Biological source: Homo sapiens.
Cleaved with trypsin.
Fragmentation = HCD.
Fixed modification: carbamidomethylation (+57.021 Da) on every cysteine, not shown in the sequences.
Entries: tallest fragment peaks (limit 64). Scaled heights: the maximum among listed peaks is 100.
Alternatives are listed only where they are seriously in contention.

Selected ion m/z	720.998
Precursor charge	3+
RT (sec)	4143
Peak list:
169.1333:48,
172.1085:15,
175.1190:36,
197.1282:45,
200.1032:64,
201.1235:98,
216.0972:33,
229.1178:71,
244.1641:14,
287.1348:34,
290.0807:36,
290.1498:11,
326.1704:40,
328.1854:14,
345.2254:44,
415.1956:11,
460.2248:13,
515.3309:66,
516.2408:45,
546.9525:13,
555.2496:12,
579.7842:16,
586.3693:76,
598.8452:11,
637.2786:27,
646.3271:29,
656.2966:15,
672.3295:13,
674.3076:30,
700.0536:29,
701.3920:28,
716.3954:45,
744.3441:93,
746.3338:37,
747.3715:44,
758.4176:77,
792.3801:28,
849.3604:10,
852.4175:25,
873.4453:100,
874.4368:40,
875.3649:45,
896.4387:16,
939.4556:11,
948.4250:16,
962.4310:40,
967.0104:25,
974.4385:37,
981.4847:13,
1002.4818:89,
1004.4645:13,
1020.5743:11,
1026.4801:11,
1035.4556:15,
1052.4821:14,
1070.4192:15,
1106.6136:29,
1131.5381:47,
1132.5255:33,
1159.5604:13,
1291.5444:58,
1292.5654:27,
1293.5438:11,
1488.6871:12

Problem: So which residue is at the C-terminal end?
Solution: Arginine, i.e. R.

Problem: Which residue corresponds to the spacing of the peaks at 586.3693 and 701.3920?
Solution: Measured gap 115.0227 versus residue mass 115.0269: a match to aspartate (D).

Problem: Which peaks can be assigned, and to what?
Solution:
169.13 internal PV-CO
172.11 a2
175.12 y1
197.13 internal PV
200.10 b2
216.10 internal SQ
287.13 b3
290.08 internal CE
345.23 y3
415.20 b4
515.33 y5
516.24 b5
555.25 b6-H2O
586.37 y6
637.28 y12-H2O^2+
656.30 b7-H2O
674.31 b7
701.39 y7
744.34 y14^2+
758.42 y8
852.42 b9-H2O
873.45 y9
1002.48 y10
1131.54 y11
1291.54 y12

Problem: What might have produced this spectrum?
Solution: [Carbamyl]-GVSQTGTPVCEEDGDAGLGIR 99%

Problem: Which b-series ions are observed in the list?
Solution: b2, b3, b4, b5 and b7.

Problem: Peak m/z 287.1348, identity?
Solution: The peak at m/z 287.1348 belongs to b3, i.e. the first 3 residues (GVS), charge 1+.

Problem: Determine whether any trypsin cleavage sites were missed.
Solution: The peptide contains none.